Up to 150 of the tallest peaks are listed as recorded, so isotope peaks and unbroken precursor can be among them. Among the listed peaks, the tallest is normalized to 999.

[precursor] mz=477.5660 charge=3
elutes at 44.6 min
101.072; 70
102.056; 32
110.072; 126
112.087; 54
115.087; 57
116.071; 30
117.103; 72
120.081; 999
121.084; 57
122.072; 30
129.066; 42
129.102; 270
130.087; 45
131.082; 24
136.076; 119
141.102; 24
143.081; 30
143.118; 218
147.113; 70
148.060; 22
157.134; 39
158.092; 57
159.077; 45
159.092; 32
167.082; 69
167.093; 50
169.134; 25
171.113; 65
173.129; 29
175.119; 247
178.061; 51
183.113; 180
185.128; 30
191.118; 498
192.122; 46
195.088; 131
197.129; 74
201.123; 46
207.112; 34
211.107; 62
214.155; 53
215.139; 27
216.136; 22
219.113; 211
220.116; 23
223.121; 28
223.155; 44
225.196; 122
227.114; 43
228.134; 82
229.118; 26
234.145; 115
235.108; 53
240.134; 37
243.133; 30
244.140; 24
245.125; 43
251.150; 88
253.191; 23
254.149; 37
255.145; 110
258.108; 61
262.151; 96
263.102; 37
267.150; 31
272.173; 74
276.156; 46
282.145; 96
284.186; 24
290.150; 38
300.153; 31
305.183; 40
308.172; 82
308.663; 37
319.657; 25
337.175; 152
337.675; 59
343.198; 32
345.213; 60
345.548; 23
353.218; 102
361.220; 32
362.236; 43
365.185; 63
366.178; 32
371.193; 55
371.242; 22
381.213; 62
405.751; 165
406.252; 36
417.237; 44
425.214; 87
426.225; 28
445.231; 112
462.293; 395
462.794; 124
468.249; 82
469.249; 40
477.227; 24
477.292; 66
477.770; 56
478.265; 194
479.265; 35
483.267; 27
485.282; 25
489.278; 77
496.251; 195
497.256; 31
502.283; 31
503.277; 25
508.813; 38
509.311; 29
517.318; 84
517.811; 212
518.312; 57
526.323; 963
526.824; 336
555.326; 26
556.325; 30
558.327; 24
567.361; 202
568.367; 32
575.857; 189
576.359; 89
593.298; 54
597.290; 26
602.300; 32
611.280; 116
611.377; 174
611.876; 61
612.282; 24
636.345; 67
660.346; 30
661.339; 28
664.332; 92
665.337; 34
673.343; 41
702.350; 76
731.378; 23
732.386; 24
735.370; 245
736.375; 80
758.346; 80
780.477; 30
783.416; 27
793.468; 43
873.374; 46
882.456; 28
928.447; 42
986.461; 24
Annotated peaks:
imm. H	110.072
imm. R-NH3	112.087
imm. F	120.081
imm. F iso1	121.084
imm. Y	136.076
y1-NH3	158.092
a2	167.093
y1	175.119
b2	195.088
b4++	223.121
y2-H2O	244.140
y2-NH3	245.125
y2	262.151
b3	308.172
b6++	337.175
b6++ iso1	337.675
HLD internal	366.178
a4	417.237
y3	425.214
b4	445.231
LHLD internal	479.265
y4	496.251
y4 iso1	497.256
y5	611.280
y5 iso1	612.282
b6	673.343
y6	758.346
y7	873.374
y8	986.461
Proposed peptide: GHLHLDFDAYSR, very high, 99%
Modified residues: none; Calculated monoisotopic mass: 1429.6739 Da; Error: +1.6 ppm; Share of listed intensity explained: 25%; Protein: Lipoprotein (MXAN_6421, Q1CYH8); Position in protein: 86-97; Organism: Myxococcus xanthus; Neutral mass: 1429.676 Da; Stretches of unproven order: G1-H2

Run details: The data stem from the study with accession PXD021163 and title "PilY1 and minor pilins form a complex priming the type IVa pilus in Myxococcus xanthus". Sample species: Myxococcus xanthus DK 1622. Conditions of this sample: strain: DK1622 derivative. Digested with trypsin. The instrument used was Q Exactive.